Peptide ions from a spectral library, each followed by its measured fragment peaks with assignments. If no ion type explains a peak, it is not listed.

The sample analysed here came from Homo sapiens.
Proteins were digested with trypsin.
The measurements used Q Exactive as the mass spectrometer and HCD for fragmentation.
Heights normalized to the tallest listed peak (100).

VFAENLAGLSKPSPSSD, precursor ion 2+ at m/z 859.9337
- 120.081=23 [F immonium]
- 185.092=9 [internal PS]
- 200.139=4 [internal NL-28]
- 201.087=11 [internal AE]
- 216.134=15 [internal SK]
- 219.113=7 [internal FA]
- 219.149=34 [a2]
- 221.077=6 [y2]
- 228.134=5 [internal NL]
- 244.092=5 [internal EN]
- 247.144=41 [b2]
- 299.170=6 [internal NLA]
- 315.130=18 [internal AEN]
- 318.181=20 [b3]
- 329.182=7 [internal AGLS]
- 339.165=4 [internal ENL-18]
- 348.155=11 [internal FAE]
- 357.177=5 [internal ENL]
- 386.242=5 [internal GLSK]
- 400.219=5 [internal SKPS]
- 405.161=49 [y4]
- 419.227=5 [a4]
- 428.214=10 [internal AENL]
- 447.222=7 [b4]
- 462.197=7 [internal FAEN]
- 492.194=7 [y5]
- 544.239=20 [b5-17]
- 561.266=8 [b5]
- 571.234=5 [y6-18]
- 589.245=77 [y6]
- 646.355=5 [a6]
- 657.322=11 [b6-17]
- 674.350=16 [b6]
- 717.339=29 [y7]
- 728.360=8 [b7-17]
- 745.385=4 [b7]
- 785.383=4 [b8-17]
- 804.371=53 [y8]
- 917.456=19 [y9]
- 956.470=7 [y10-18]
- 974.477=100 [y10]
- 1027.505=7 [y11-18]
- 1045.513=99 [y11]
- 1158.599=24 [y12]
- 1255.612=4 [y13-17]
- 1272.642=22 [y13]
- 1401.685=12 [y14]
- 1472.720=17 [y15]
Match confidence: secure, 99%

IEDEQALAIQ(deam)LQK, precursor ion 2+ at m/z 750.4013
- 101.071=16 [Q immonium]
- 102.055=15 [E immonium]
- 129.102=26 [y1-18]
- 130.086=13 [y1-17]
- 147.113=24 [y1]
- 185.128=12 [internal AL]
- 215.139=94 [a2]
- 217.082=10 [internal ED-28]
- 227.066=11 [internal ED-18]
- 240.098=10 [internal EQ-18]
- 242.150=12 [internal LQ]
- 243.134=79 [b2]
- 245.077=42 [internal ED]
- 256.165=8 [internal ALA]
- 257.160=15 [y2-18]
- 258.108=11 [internal EQ]
- 258.145=23 [y2-17]
- 275.171=28 [y2]
- 313.187=9 [internal QAL]
- 314.171=14 [internal AIQ(deam)]
- 355.124=9 [internal DEQ-18]
- 356.109=11 [internal EDE-18]
- 358.160=45 [b3]
- 373.135=30 [internal DEQ]
- 374.118=9 [internal EDE]
- 388.255=47 [y3]
- 427.254=17 [internal LAIQ(deam)]
- 444.172=21 [internal DEQA]
- 487.202=12 [b4]
- 499.288=11 [y4-18]
- 502.178=9 [internal EDEQ]
- 517.298=51 [y4]
- 630.381=54 [y5]
- 668.287=8 [b6-18]
- 686.297=16 [b6]
- 701.417=99 [y6]
- 814.501=92 [y7]
- 870.419=18 [b8]
- 885.538=100 [y8]
- 996.571=27 [y9-17]
- 1013.597=36 [y9]
- 1142.640=22 [y10]
- 1240.644=11 [y11-17]
- 1257.667=75 [y11]
- 1386.711=21 [y12]
Match confidence: secure, 99%

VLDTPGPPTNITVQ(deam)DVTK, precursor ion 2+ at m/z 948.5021
- 127.086=3 [internal PG-28]
- 129.102=26 [y1-18]
- 130.086=7 [y1-17]
- 147.113=15 [y1]
- 155.081=13 [internal PG]
- 173.128=3 [internal TV-28]
- 185.165=23 [a2]
- 201.123=3 [internal TV]
- 213.160=23 [b2]
- 217.082=19 [internal DT]
- 248.160=15 [y2]
- 252.133=4 [internal PGP]
- 312.155=3 [internal LDT-18]
- 328.186=23 [b3]
- 330.164=5 [internal LDT]
- 347.228=8 [y3]
- 429.234=19 [b4]
- 462.255=7 [y4]
- 564.277=3 [internal PGPPTN]
- 565.295=5 [b6-18]
- 591.297=11 [y5]
- 657.350=100 [y12(2+)]
- 685.861=13 [y13(2+)]
- 690.364=6 [y6]
- 725.383=3 [y14-18(2+)]
- 734.387=96 [y14(2+)]
- 784.909=16 [y15(2+)]
- 791.414=20 [y7]
- 904.496=6 [y8]
- 1018.534=8 [y9]
- 1216.641=29 [y11]
- 1313.694=41 [y12]
- 1370.716=28 [y13]
- 1467.767=72 [y14]
- 1683.836=6 [y16]
Match confidence: secure, 99%